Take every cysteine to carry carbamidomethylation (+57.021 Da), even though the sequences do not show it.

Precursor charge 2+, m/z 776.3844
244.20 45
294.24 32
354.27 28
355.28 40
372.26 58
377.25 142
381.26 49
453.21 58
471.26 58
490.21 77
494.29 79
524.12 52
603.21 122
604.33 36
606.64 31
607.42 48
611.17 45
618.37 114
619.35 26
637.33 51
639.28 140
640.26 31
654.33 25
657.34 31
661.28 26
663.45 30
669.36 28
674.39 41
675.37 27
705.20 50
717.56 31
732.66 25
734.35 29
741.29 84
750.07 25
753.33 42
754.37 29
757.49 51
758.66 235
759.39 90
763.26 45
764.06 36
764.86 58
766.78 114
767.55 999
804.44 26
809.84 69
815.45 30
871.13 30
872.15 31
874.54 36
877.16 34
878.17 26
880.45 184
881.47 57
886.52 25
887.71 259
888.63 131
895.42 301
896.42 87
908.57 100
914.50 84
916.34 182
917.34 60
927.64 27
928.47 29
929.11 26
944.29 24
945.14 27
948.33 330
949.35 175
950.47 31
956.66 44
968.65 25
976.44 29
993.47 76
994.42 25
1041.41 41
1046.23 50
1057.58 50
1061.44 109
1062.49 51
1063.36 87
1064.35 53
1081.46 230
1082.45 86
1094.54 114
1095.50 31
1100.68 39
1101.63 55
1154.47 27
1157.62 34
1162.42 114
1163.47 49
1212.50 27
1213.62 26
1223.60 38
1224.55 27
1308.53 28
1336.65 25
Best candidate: EPLMWNYFVQPK, 0.99
Formula: C75H106N16O18S; Calculated monoisotopic mass: 1550.7592 Da; Matched intensity: 34%; Bond coverage: 5 of 11; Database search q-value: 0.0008; Order not shown by the fragments: E1-L3, M4-W5, N6-Y7, F8-V9, P11-K12
Labelled peaks: y2 at 244.20, y3 at 372.26, y5 at 618.37, y7 at 895.42, y9 at 1212.50, b5 at 657.34, y3-H2O at 354.27, b5-H2O at 639.28, b6-H2O at 753.33, b7-H2O at 916.34, b8-H2O at 1063.36, b9-H2O at 1162.42, b8 or y8 at 1081.46, precursor-H2O²⁺ at 767.55, y5 M+1 at 619.35, b5-H2O M+1 at 640.26, y7 M+1 at 896.42, y9 M+1 at 1213.62

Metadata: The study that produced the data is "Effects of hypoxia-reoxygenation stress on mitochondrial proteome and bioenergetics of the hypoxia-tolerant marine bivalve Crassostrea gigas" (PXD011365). The sample was taken from Magallana gigas. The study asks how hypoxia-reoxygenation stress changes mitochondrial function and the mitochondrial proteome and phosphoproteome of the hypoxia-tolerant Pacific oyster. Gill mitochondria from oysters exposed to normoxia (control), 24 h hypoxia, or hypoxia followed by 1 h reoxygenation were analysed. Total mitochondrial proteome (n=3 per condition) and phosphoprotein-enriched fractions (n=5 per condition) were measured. Conditions of this sample: material: gill mitochondria; extract: phosphoprotein-enriched mitochondrial proteins. The digesting enzyme was trypsin. Fragment tolerance: 0.5 m/z.